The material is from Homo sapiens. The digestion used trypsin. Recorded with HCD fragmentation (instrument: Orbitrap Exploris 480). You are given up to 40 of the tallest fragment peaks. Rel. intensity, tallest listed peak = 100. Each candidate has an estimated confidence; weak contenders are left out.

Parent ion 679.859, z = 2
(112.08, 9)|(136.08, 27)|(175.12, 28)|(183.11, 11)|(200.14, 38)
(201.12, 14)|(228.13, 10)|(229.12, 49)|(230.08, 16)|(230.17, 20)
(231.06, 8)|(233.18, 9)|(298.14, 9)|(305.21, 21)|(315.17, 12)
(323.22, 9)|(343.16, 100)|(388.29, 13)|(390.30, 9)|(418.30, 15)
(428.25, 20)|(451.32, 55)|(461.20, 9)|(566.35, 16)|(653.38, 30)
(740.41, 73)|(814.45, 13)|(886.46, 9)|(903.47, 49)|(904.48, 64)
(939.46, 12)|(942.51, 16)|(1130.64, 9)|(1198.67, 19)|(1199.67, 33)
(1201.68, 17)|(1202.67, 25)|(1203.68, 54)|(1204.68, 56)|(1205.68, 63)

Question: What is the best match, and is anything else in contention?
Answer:
#1 LDNIYSSDK[+304.2071], probability 0.99

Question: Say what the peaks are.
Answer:
ion	m/z
imm(Y)	136.08
internal-NI-CO	200.14
a2	201.12
internal-NI	228.13
b2	229.12
internal-DN	230.08
intact tag	305.21
a3	315.17
b3	343.16
y1	451.32
y2	566.35
y3	653.38
y4	740.41
y5	903.47

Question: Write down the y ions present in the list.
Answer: y1, y2, y3, y4 and y5.